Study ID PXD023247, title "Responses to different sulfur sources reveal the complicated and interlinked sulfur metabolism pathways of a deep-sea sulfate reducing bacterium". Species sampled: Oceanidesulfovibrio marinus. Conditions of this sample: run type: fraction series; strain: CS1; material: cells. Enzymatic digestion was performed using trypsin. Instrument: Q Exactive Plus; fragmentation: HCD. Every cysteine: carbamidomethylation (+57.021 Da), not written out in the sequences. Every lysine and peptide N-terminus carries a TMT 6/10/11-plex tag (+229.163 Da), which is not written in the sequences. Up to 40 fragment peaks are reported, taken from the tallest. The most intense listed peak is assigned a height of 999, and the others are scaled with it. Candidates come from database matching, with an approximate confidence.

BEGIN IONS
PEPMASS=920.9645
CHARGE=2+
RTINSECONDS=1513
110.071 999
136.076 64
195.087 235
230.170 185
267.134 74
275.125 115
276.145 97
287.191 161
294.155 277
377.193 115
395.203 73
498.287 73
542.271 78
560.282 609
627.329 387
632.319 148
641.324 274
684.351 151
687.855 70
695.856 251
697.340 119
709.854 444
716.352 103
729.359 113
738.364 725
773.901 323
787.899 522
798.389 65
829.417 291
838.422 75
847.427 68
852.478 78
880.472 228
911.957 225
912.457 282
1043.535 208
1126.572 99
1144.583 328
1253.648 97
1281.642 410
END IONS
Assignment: GPNEGPVYTHHGVTF
Probability correct: 0.99
Mods: only the fixed ones
Molecular formula: C81[13C]4H122N21[15N]O24
Calculated monoisotopic mass: 1839.9107 Da
Mass error: +2.0 ppm
Share of listed intensity explained: 89%
Backbone bonds with an ion: 12 of 14
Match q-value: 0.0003
Source protein: Neelaredoxin (DQK91_14115, A0A6P1ZET7)
Protein positions: 85-99
Species: Oceanidesulfovibrio marinus
Stretches of unproven order: P2-N3, P6-V7
Fragment annotation: 110.071 [immonium H]; 738.364 [b12++]; 560.282 [y5+]; 787.899 [b13++]; 709.854 [b11++]; 1281.642 [b10+]; 627.329 [b4+]; 1144.583 [b9+]; 829.417 [b14-H2O++]; 912.457 [parent-H2O++ iso1]; 294.155 [internal-HGV]; 641.324 [b10++]; 195.087 [internal-HG]; 880.472 [b7+]; 911.957 [parent-H2O++]; 1043.535 [b8+]; 230.170 [intact tag]; 287.191 [b1+]; 684.351 [b5+]; 632.319 [b10-H2O++]; 697.340 [y6+]; 275.125 [internal-HH]; 729.359 [b12-H2O++]; 1126.572 [b9-H2O+]; 1253.648 [a10+]; 852.478 [a7+]; 542.271 [y5-H2O+]; 838.422 [b14++]; 267.134 [y2+]; 395.203 [internal-HGVT]; 498.287 [b3+]; 798.389 [y7+]; 136.076 [immonium Y]